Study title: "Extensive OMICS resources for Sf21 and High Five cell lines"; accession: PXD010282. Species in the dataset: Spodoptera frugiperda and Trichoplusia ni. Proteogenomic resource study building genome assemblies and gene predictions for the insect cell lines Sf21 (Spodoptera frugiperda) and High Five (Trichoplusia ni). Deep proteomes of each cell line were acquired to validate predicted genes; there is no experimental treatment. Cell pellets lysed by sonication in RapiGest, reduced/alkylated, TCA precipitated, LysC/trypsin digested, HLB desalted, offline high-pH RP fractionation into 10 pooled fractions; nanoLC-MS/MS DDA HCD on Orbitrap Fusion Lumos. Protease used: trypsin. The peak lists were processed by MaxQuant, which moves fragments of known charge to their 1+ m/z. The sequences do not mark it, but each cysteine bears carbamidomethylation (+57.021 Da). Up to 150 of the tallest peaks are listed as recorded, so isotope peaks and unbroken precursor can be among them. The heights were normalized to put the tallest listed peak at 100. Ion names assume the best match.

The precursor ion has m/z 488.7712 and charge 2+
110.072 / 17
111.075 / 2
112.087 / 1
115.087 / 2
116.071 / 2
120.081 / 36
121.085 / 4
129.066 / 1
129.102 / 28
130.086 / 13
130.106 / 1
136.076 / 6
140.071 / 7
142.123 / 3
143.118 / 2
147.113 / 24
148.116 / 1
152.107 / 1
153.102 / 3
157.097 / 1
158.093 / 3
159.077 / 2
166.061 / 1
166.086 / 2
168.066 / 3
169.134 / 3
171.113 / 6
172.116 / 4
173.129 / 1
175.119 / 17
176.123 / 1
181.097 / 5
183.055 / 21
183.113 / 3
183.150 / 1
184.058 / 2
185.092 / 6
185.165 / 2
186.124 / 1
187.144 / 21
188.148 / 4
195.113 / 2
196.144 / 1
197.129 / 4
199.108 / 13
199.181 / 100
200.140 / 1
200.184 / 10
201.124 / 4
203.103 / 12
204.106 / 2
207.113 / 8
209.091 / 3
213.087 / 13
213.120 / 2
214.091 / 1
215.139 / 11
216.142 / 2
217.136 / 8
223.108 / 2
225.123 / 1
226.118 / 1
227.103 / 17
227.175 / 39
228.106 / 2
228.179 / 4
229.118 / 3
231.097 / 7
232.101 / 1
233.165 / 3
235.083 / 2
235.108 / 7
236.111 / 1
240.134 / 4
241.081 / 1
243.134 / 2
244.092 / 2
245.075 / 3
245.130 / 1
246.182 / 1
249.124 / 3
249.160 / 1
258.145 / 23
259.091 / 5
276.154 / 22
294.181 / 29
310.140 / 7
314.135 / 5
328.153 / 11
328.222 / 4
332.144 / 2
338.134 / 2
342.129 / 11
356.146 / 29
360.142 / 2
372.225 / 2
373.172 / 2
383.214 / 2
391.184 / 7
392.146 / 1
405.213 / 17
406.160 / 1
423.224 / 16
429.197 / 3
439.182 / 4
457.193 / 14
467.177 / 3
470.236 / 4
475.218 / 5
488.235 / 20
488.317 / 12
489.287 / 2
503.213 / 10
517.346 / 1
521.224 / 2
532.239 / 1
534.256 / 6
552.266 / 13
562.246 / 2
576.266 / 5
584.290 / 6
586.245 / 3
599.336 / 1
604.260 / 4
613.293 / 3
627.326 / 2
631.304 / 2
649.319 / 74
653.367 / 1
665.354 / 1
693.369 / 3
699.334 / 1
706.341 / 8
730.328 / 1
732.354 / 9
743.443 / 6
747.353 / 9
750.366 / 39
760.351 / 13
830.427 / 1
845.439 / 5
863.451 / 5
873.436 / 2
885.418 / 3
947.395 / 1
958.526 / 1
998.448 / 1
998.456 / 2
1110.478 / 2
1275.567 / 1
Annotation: 147.113 -> y1+ +K, 294.181 -> y2+ +F, 423.224 -> y3+ +E, 552.266 -> y4+ +E, 649.319 -> y5+ +P, 750.366 -> y6+ +T, 863.451 -> y7+ +L, 227.175 -> b2+ +LL, 328.222 -> b3+ +T, 830.427 -> b7+, 129.102 -> y1-H2O+, 130.086 -> y1-NH3+, 405.213 -> y3-H2O+, 534.256 -> y4-H2O+, 631.304 -> y5-H2O+, 732.354 -> y6-H2O+, 845.439 -> y7-H2O+, 665.354 -> b6-H2O+, 199.181 -> a2+, 171.113 -> int(TP-CO), 181.097 -> int(TP-H2O), 187.144 -> int(LT-CO), 197.129 -> int(LT-H2O), 199.108 -> int(TP), 209.091 -> int(PE-H2O), 215.139 -> int(LT), 227.103 -> int(PE), 231.097 -> int(EE-CO), 241.081 -> int(EE-H2O), 259.091 -> int(EE), 310.140 -> int(TPE-H2O), 328.153 -> int(TPE), 338.134 -> int(PEE-H2O), 356.146 -> int(PEE), 406.160 -> int(EEF), 457.193 -> int(TPEE), 503.213 -> int(PEEF), 120.081 -> Imm-F, 121.085 -> Imm-F isotope, 130.106 -> y1-H2O+ isotope, 148.116 -> y1+ isotope, 188.148 -> int(LT-CO) isotope, 200.184 -> a2+ isotope, 216.142 -> int(LT) isotope, 228.106 -> int(PE) isotope, 228.179 -> b2+ isotope, 232.101 -> int(EE-CO) isotope
Candidate peptides:
- LLTPEEFK, probability 0.99
Calculated mass: 975.5277 Da | Intensity explained: 60% | Bonds covered: 7 of 7 | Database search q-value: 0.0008 | Observed mass: 975.528 Da